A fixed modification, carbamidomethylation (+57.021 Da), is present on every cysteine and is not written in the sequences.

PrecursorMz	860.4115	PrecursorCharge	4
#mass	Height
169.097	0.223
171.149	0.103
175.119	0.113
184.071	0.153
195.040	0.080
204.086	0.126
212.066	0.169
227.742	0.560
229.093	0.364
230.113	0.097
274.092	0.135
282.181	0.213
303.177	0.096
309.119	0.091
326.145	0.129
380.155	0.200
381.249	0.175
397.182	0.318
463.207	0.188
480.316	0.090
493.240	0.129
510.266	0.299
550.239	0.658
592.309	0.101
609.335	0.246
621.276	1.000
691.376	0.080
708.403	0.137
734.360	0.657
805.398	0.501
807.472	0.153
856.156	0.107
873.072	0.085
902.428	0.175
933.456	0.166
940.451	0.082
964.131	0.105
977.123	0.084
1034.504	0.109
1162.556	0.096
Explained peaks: 175.12 is y1 +R; 303.18 is y2 +Q; 463.21 is y3 +C; 550.24 is y4 +S; 621.28 is y5 +A; 734.36 is y6 +L; 805.40 is y7 +A; 933.46 is y8 +Q; 1034.50 is y9 +T; 1162.56 is y11 +GA; 977.12 is y27+++; 229.09 is b2 +NN; 326.15 is b3 +P; 397.18 is b4 +A; 510.27 is b5 +I; 609.34 is b6 +V; 708.40 is b7 +V; 807.47 is b8 +V; 212.07 is b2-NH3; 309.12 is b3-NH3; 380.16 is b4-NH3; 493.24 is b5-NH3; 592.31 is b6-NH3; 691.38 is b7-NH3; 856.16 is parent-NH3++++; 169.10 is internal-PA; 230.11 is internal-TQ; 282.18 is internal-PAI; 381.25 is internal-PAIV; 480.32 is internal-PAIVV
Interpretation: NNPAIVVVGNNGQINYDHQNDGATQALASCQR
Estimated confidence: 99%
Not ruled out: -
Mods: only the fixed ones | Formula: C141H224N48O51S | Theoretical neutral mass: 3437.6131 Da | Error: +1.1 ppm | Explained intensity: 81% | Bonds covered: 17 of 31 | Precursor neutral mass: 3437.617 Da | Residues the ladder does not order: G9-D21, G22-A23

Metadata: Peptides were produced with trypsin as the protease. The technique used to fragment the peptides was HCD.